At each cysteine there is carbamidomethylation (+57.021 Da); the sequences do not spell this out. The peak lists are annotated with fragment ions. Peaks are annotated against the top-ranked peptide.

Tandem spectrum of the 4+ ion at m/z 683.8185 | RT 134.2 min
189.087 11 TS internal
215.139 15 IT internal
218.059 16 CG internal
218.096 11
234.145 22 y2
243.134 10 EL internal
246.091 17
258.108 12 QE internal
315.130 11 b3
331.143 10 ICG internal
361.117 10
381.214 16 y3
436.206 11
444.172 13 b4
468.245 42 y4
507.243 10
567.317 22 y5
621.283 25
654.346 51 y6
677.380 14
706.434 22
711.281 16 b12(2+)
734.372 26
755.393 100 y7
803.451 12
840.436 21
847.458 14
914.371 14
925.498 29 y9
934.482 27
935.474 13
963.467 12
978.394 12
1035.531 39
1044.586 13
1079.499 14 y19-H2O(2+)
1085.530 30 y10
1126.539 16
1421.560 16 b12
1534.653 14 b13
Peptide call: ADQELM(ox)TYSHDNIICGITSVSFSK - 99%
Calculated mass: 2731.2469 Da
Precursor error: -0.7 ppm
Bond coverage: 12 of 23
Source protein: Guanine nucleotide-binding protein G(I)/G(S)/G(T) subunit beta-1 (Gnb1, P62874)
Taxon: Mus musculus
Neutral mass: 2731.245 Da
Stretches of unproven order: A1-Q3, L5-N12, G16-I17, S23-K24

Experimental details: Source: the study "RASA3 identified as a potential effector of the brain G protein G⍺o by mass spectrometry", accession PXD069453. Sample origin: Mus musculus. The sample: material: whole brain lysate immunoprecipitate; treatment: anti-Gαo IP, GDP; dose: 100 µM nucleotide; extract: gel plug in-gel tryptic digest. The digest was prepared with trypsin. Analysis was carried out on Q Exactive Plus.